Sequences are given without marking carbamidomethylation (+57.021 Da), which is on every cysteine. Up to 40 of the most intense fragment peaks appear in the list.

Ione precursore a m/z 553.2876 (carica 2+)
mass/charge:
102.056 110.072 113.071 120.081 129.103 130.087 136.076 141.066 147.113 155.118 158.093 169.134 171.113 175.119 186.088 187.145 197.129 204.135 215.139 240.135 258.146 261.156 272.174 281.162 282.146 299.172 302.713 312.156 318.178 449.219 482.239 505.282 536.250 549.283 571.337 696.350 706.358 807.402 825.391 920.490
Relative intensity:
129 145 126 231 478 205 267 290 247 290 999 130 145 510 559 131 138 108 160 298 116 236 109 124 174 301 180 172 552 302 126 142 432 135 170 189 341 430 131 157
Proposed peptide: NALTGLSMGGGK
Posterior probability: 0.99
Intensity explained: 66%; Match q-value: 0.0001; Source protein: NADP-specific glutamate dehydrogenase (gdh, P00369); Position in protein: 103-114; Taxon: Neurospora crassa
Interpreted peaks: 129.103 [y1-H2O]; 130.087 [y1-NH3]; 147.113 [y1]; 158.093 [a2]; 171.113 [int. GL]; 186.088 [b2]; 187.145 [int. LT-CO]; 197.129 [int. LT-H2O]; 204.135 [y2]; 215.139 [int. LT]; 240.135 [int. GLS-H2O]; 258.146 [int. GLS]; 261.156 [y3]; 281.162 [b3-H2O]; 282.146 [b3-NH3]; 299.172 [b3]; 318.178 [y4]; 449.219 [y5]; 536.250 [y6]; 706.358 [y8]; 807.402 [y9]; 920.490 [y10]

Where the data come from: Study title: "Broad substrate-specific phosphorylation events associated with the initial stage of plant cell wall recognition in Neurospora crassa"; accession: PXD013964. Taxon: Neurospora crassa. Sample details: strain: FGSC 2489; genotype: wild type; medium: Vogel's salts, pre-grown on 2% sucrose; treatment: glucomannodextrins; dose: 2 mM; time: 2 minute; extract: IMAC phosphopeptide enrichment. The proteins underwent trypsin digestion. Instrument for these spectra: Q Exactive.